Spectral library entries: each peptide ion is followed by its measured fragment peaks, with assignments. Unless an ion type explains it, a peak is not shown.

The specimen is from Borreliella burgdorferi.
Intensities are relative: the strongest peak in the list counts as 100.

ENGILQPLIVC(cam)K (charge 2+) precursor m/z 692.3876
[
101.071,21 immonium Q
102.055,44 a1
129.102,58 y1-H2O
147.113,24 y1
226.083,35 b2-H2O
283.104,35 b3-H2O
301.115,48 b3
307.144,53 y2
324.229,33 int PLI
396.186,18 b4-H2O
406.212,37 y3
519.296,27 y4
729.436,100 y6
840.468,40 y7-NH3
970.576,56 y8
]
Reliability: 99%